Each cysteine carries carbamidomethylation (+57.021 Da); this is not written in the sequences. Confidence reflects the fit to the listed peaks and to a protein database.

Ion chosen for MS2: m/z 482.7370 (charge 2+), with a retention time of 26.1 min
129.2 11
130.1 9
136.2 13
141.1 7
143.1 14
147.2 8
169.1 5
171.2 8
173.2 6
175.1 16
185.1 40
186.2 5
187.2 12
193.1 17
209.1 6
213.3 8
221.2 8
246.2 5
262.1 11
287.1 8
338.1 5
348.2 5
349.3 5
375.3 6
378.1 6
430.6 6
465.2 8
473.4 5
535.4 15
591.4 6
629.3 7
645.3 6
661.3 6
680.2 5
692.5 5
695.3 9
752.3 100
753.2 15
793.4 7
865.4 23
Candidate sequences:
* VLGCCISR	0.99
Modified residues: only the fixed ones | Calculated mass: 963.4630 Da | Error: -3.7 ppm | Explained intensity: 53% | Bond coverage: 7 of 7 | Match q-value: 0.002 | Precursor neutral mass: 963.459 Da | Specificity: one end was not made by the enzyme | Order taken from the database: none
Marked peaks:
y(1)	175.1
y(2)	262.1
y(3)	375.3
y(4)	535.4
y(5)	695.3
y(5)^2	348.2
y(6)	752.3
y(7)	865.4
b(2)	213.3
a(2)	185.1
y(6) 13C	753.2

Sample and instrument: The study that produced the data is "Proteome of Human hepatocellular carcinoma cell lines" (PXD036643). Taxonomy: Homo sapiens. Proteomic profiling of nine commonly used hepatocellular carcinoma cell lines, with each cell line's digest fractionated by high-pH reversed-phase chromatography into six fractions and analysed by data-dependent LC-MS/MS. The aim is a proteome overview of the cell lines and a spectral library for DIA quantification. The runs here are the six fractions of one replicate of the HCCLM3 cell line. Experimental condition: run type: fraction series; strain: HCCLM3; material: cultured cells; health: hepatocellular carcinoma; medium: DMEM with 10% fetal bovine serum; extract: whole-cell lysate tryptic peptides, high-pH reversed-phase fractionated; fraction: 4. The protease here was trypsin. Spectra from Q Exactive HF, fragmentation method HCD. Low-resolution MS/MS; allow 0.5 m/z on fragment masses.